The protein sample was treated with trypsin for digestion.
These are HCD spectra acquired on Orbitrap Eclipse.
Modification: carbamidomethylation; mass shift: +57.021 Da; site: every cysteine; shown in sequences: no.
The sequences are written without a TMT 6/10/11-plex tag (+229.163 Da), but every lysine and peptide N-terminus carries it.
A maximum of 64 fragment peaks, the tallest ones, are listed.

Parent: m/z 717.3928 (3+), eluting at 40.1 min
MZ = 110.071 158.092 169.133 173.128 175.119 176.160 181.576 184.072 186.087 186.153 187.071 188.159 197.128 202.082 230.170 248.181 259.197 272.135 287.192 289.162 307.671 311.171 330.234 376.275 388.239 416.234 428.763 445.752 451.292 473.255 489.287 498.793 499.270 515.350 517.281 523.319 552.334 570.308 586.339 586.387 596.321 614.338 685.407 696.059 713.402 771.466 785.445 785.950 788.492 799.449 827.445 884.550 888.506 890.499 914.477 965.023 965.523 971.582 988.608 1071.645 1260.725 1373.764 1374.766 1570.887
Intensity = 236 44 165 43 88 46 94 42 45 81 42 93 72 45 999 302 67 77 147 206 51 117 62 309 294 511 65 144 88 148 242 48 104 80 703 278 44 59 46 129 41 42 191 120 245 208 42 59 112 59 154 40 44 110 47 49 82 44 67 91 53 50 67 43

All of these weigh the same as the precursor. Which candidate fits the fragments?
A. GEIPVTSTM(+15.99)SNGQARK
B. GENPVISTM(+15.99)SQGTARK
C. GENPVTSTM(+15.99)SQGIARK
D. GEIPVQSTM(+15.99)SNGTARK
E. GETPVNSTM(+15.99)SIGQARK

GETPVNSTM(+15.99)SIGQARK, labeled E.

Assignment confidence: very strong
Assignments:
158.092	GQ-CO internal
169.133	PV-CO internal
184.072	NS-H2O internal
186.087	GQ internal
197.128	PV internal
202.082	NS internal
230.170	tag ion
259.197	a1
287.192	b1
311.171	PVN internal
376.275	y1
388.239	a2
416.234	b2
451.292	y6 2+
489.287	a3
499.270	b3-H2O
515.350	y2-NH3
517.281	b3
586.339	a4
586.387	y3-NH3
596.321	b4-H2O
614.338	b4
685.407	a5
696.059	parent-CH4SO 3+
713.402	b5
771.466	y5-NH3
788.492	y5
799.449	a6
827.445	b6
884.550	y6-NH3
914.477	b7
971.582	y7-NH3
988.608	y7
1071.645	y8-CH4SO
1373.764	y11-CH4SO
1374.766	y11-CH4SO iso1